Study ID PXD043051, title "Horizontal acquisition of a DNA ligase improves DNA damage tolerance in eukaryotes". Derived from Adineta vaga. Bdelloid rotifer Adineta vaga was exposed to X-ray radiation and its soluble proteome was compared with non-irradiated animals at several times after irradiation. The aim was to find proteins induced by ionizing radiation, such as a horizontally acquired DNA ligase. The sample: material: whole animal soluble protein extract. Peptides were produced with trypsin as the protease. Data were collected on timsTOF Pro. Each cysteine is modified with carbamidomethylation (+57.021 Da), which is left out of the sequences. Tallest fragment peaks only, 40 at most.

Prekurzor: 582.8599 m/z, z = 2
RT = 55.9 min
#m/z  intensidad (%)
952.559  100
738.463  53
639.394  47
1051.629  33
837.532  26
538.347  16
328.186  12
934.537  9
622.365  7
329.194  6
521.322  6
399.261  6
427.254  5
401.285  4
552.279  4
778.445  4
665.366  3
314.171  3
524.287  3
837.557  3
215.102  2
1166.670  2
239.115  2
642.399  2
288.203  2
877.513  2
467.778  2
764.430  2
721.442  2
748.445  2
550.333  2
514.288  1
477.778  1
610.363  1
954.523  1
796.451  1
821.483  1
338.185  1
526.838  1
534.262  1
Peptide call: IVDVVTHLLR - confident, 99%
Modified residues: none | Formula: C53H93N15O14 | Intensity explained: 89% | Bond coverage: 8 of 9 | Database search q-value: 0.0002 | Neutral mass: 1163.705 Da | Stretches of unproven order: L9-R10
Assigned peaks: 288.20 y2 | 401.29 y3 | 538.35 y4 | 639.39 y5 | 738.46 y6 | 837.53 y7 | 952.56 y8 | 1051.63 y9 | 328.19 b3 | 427.25 b4 | 764.43 b7 | 877.51 b8 | 521.32 y4-NH3 | 622.37 y5-NH3 | 721.44 y6-NH3 | 934.54 y8-H2O | 467.78 y8-H2O²⁺ | 399.26 a4 | 215.10 int(VD) | 239.12 int(TH) | 314.17 int(VDV)